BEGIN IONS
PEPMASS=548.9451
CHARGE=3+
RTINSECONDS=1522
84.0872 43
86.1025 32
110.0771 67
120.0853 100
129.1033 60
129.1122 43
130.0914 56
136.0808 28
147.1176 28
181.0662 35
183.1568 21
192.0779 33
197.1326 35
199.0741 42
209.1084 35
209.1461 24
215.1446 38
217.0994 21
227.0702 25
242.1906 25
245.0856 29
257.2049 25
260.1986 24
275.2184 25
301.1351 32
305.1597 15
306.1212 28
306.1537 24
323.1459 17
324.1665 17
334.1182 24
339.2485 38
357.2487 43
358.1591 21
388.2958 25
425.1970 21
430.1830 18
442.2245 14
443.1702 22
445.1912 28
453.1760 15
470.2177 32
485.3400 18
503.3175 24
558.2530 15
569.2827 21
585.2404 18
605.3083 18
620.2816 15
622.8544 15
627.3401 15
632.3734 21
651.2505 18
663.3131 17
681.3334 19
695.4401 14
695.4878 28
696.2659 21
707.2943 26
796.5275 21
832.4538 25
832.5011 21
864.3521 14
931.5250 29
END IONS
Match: EDFNAHVSLEDLKK
Match confidence: 98%
Elemental formula: C72H113N19O25
Cleavages seen: 9 of 13
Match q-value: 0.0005
Fragment assignments: 120.0853 = Imm-F, 129.1033 = y1-H2O+, 130.0914 = y1-NH3+, 931.5250 = y8+, 245.0856 = b2+, 147.1176 = y1+, 275.2184 = y2+, 388.2958 = y3+, 227.0702 = b2-H2O+, 257.2049 = y2-H2O+, 503.3175 = y4+, 632.3734 = y5+, 696.2659 = b6-H2O+, 832.5011 = y7+, 620.2816 = b11-H2O++, 627.3401 = y11++

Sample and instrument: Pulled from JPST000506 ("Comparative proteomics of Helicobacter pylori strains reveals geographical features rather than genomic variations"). The sample: organism: Helicobacter pylori. Protease used: trypsin.